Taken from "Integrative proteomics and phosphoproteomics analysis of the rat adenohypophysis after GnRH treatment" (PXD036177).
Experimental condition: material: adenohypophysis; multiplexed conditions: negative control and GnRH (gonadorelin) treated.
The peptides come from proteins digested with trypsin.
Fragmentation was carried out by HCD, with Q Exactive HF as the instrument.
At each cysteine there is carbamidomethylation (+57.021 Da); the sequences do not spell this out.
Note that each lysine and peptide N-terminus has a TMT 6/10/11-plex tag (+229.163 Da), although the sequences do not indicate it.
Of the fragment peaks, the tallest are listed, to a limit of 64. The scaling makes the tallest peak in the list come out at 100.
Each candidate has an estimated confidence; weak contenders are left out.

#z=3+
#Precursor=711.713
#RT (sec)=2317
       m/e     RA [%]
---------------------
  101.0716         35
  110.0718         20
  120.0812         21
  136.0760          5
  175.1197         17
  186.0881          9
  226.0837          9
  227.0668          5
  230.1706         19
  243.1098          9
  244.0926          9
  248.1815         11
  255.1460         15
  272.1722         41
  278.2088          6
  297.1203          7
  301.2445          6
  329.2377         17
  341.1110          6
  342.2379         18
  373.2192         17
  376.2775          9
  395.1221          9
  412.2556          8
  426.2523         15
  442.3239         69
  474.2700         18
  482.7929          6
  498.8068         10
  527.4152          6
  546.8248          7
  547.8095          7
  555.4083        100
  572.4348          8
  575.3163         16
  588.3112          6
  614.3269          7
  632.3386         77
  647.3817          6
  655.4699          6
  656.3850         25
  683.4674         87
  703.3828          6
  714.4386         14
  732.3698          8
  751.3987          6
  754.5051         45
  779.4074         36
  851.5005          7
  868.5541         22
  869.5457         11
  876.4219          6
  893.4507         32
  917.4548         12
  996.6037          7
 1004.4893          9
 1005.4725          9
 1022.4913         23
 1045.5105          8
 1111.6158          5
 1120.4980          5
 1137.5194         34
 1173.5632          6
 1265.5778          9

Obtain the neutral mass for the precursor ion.
Computed: 2132.117 Da. Method: (m/z − 1.00728) × 3.

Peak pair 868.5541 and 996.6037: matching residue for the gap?
Between the peaks lies a gap of 128.0496, matching glutamine (Q), for which the residue mass is 128.0586.

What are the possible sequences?
VLIQANQDENFGTTTPR
Conf.: very strong, 99%

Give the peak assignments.
imm. Q: 101.07
imm. F: 120.08
y1: 175.12
internal-AN: 186.09
tag ion: 230.17
internal-NQ: 243.11
internal-QD: 244.09
y2-NH3: 255.15
y2: 272.17
a1: 301.24
b1: 329.24
y3: 373.22
b2: 442.32
y4: 474.27
a3: 527.42
b3: 555.41
y5: 575.32
y6-H2O: 614.33
y6: 632.34
a4: 655.47
b4: 683.47
b5: 754.51
y7: 779.41
b6: 868.55
y8-NH3: 876.42
y8: 893.45
b7: 996.60
y9-H2O: 1004.49
y9-NH3: 1005.47
y9: 1022.49
y10-NH3: 1120.50
y10: 1137.52
y11: 1265.58

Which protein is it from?
Nuclear pore complex protein Nup107 (Nup107, P52590), residues 32 to 48.

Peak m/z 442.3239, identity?
For m/z 442.3239, the assignment is b2: the first 2 residues (VL), charge 1+.

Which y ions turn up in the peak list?
y1, y2, y3, y4, y5, y6, y7, y8, y9, y10 and y11.

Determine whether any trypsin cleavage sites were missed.
No, none.